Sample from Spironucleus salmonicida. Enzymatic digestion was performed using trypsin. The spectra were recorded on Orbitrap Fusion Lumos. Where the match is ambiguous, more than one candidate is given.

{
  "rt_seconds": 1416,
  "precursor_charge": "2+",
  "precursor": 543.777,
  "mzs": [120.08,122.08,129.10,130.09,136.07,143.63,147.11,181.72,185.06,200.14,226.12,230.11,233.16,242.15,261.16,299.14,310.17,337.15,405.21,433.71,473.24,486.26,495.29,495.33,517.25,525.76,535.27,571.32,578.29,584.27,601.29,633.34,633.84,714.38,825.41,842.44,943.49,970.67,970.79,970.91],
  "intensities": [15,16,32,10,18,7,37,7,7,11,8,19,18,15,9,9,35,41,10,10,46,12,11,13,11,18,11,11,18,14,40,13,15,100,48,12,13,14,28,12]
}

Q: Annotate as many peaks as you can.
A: 129.10 (y1-H2O); 130.09 (y1-NH3); 136.07 (imm Y); 147.11 (y1); 230.11 (int(TQ)); 242.15 (int(QL)); 310.17 (y2); 405.21 (int(LQY)); 473.24 (y3); 486.26 (b4); 584.27 (y4-NH3); 601.29 (y4); 714.38 (y5); 825.41 (y6-NH3); 842.44 (y6); 943.49 (y7)

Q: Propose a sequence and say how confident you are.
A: [Acetyl]-TTQLQYYK - confident, 99%

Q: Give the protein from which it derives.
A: Uncharacterized protein (SS50377_21827, A0A9P8LXS2), residues 2 to 9.

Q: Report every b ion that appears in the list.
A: b4.

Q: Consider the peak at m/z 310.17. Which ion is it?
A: m/z 310.17 is assigned as y2, that is, the last 2 residues (YK), charge 1+.

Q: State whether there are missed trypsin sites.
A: Missed sites: 0.